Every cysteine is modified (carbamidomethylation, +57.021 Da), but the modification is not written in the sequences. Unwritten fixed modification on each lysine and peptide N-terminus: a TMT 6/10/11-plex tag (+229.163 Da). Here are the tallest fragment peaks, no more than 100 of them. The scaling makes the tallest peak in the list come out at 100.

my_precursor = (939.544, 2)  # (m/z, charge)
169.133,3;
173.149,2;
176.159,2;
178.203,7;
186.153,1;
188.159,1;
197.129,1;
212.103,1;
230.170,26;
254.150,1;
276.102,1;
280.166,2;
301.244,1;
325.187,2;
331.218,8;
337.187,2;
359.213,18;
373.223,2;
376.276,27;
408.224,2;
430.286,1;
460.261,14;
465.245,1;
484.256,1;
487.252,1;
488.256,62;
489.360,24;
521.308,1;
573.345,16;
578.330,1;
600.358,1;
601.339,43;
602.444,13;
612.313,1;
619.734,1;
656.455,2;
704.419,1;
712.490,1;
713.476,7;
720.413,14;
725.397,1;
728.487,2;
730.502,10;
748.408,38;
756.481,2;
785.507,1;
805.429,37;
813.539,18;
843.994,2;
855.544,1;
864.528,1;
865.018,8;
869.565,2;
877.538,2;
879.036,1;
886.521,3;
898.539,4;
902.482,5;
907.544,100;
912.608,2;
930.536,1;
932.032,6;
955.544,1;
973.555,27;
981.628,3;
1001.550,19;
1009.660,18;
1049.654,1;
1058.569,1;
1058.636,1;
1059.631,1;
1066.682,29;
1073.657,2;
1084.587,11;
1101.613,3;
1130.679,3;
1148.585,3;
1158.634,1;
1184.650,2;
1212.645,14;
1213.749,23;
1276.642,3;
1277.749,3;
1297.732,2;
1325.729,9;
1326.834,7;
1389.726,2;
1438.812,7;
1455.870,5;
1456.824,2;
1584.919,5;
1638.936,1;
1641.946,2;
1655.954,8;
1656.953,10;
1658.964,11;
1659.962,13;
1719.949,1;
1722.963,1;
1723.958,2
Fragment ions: 376.276 (y1); 489.360 (y2); 602.444 (y3); 730.502 (y4); 877.538 (y5); 1073.657 (y7); 1130.679 (y8); 1277.749 (y9); 359.213 (b1); 488.256 (b2); 601.339 (b3); 748.408 (b4); 805.429 (b5); 902.482 (b6); 1001.550 (b7); 1148.585 (b8); 1276.642 (b9); 1389.726 (b10); 712.490 (y4-H2O); 713.476 (y4-NH3); 813.539 (y5-CH4SO); 912.608 (y6-CH4SO); 1009.660 (y7-CH4SO); 1066.682 (y8-CH4SO); 1213.749 (y9-CH4SO); 1326.834 (y10-CH4SO); 1455.870 (y11-CH4SO); 1084.587 (b8-CH4SO); 1212.645 (b9-CH4SO); 1325.729 (b10-CH4SO); 1438.812 (b11-CH4SO); 331.218 (a1); 460.261 (a2); 573.345 (a3); 720.413 (a4); 973.555 (a7); 907.544 (prec-CH4SO 2+); 930.536 (prec-H2O 2+); 169.133 (internal PV-CO); 197.129 (internal PV); 254.150 (internal GPV); 276.102 (internal M[+15.9949]Q); 230.170 (intact tag)
Putative peptide: EEIFGPVM[+15.9949]QILK
Probability correct: 0.99
Modified residues: oxidation on M8
Elemental formula: C81[13C]8H146N16[15N]2O23S
Matched intensity: 82%
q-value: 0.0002
Stretches of unproven order: none

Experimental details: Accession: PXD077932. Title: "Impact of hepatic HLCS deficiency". Species: Mus musculus. Experimental condition: run type: fraction series; material: liver; genotype: Hlcs floxed; time: 24 h fasted; tmt mix: eGFP-injected control and iCre-injected Hlcs liver knockout; fraction: 10. enzyme=trypsin. Precursors were fragmented using HCD; instrument: Orbitrap Fusion Lumos.